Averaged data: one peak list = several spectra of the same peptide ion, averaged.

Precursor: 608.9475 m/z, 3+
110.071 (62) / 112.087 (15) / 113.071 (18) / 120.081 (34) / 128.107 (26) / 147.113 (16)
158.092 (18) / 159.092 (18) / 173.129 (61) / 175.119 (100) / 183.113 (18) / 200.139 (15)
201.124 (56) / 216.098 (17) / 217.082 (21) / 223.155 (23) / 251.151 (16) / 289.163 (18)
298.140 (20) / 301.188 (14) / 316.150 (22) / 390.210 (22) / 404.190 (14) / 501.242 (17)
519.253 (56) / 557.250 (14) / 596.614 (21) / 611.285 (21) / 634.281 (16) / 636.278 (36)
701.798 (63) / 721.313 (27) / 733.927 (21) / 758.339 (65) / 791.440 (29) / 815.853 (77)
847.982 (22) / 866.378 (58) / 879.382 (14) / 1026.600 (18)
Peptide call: VTDIM[Oxidation]GEIASASDEQSR (confident, 99%)
Molecular formula: C72H121N21O32S; Theoretical neutral mass: 1823.8207 Da; Matched intensity: 38%
Peaks accounted for:
  112.09 immonium R-NH3
  158.09 y1-NH3
  173.13 a2
  175.12 y1
  183.11 b2-H2O
  201.12 b2
  298.14 b3-H2O
  316.15 b3
  390.21 y3
  501.24 y4-H2O
  519.25 y4
  634.28 y5
  721.31 y6
  879.38 y8

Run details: The sample is from Escherichia coli. Fragmentation used: HCD.